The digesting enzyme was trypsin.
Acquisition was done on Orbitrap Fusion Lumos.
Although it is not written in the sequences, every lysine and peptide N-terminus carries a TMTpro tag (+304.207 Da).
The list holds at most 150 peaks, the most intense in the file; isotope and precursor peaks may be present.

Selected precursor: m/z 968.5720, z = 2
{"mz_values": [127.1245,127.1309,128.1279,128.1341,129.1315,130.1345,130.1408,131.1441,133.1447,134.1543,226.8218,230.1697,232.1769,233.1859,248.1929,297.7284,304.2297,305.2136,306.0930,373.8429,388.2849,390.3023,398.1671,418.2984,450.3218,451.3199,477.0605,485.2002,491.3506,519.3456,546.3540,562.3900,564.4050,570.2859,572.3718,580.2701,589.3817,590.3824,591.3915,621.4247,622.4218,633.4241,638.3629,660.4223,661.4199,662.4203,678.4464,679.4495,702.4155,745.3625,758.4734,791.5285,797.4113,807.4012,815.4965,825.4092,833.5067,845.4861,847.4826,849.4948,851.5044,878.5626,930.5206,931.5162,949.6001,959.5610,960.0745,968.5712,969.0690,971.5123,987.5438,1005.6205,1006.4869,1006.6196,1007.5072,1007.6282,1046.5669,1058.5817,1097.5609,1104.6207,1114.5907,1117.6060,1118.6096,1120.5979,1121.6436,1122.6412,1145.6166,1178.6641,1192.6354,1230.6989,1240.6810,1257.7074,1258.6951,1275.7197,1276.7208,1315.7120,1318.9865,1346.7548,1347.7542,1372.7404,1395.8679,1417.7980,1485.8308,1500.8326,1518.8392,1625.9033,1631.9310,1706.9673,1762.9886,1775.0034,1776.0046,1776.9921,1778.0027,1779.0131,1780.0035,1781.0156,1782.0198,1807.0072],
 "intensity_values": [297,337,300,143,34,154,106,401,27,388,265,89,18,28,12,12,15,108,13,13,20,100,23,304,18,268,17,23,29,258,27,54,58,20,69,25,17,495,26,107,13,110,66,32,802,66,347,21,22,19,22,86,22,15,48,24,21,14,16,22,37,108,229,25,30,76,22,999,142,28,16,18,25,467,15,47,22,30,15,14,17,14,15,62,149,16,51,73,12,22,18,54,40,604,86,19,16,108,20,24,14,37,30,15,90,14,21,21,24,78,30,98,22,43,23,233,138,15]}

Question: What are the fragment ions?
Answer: 451.3199 y(1) +K | 564.4050 y(2) +L | 621.4247 y(3) +G | 678.4464 y(4) +G | 791.5285 y(5) +I | 878.5626 y(6) +S | 949.6001 y(7) +A | 1006.6196 y(8) +G | 1121.6436 y(9) +N[+0.9840] | 1178.6641 y(10) +G | 1275.7197 y(11) +P | 638.3629 y(11) 2+ | 1346.7548 y(12) +A | 1417.7980 y(13) +A | 1518.8392 y(14) +T | 418.2984 b(1) +L | 519.3456 b(2) +T | 590.3824 b(3) +A | 661.4199 b(4) +A | 758.4734 b(5) +P | 815.4965 b(6) +G | 930.5206 b(7) +N[+0.9840] | 987.5438 b(8) +G | 1058.5817 b(9) +A | 1145.6166 b(10) +S | 1258.6951 b(11) +I | 1315.7120 b(12) +G | 1372.7404 b(13) +G | 1485.8308 b(14) +L | 1104.6207 y(9)-NH3 | 1257.7074 y(11)-H2O | 1500.8326 y(14)-H2O | 572.3718 b(3)-H2O | 1240.6810 b(11)-H2O | 390.3023 a(1) | 491.3506 a(2) | 562.3900 a(3) | 633.4241 a(4) | 1230.6989 a(11) | 959.5610 parent-H2O 2+ | 968.5712 parent 2+ | 398.1671 int. PGN[+0.9840]GA | 485.2002 int. PGN[+0.9840]GAS | 305.2136 tag ion | 127.1245 reporter ion | 127.1309 reporter ion | 128.1279 reporter ion | 128.1341 reporter ion | 129.1315 reporter ion | 130.1345 reporter ion | 130.1408 reporter ion | 131.1441 reporter ion | 133.1447 reporter ion | 134.1543 reporter ion | 662.4203 b(4) isotope | 679.4495 y(4) isotope | 931.5162 b(7) isotope | 969.0690 parent 2+ isotope | 1007.6282 y(8) isotope | 1122.6412 y(9) isotope | 1276.7208 y(11) isotope | 1347.7542 y(12) isotope

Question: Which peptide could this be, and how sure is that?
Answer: LTAAPGN[+0.9840]GASIGGLK, probability 0.99

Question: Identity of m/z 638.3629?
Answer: It is y(11) 2+ at m/z 638.3629: the last 11 residues (PGNGASIGGLK), charge 2+.

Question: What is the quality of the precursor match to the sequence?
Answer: We calculate m/z 968.5716, so the error is +0.4 ppm.

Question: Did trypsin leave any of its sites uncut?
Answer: Count: 0.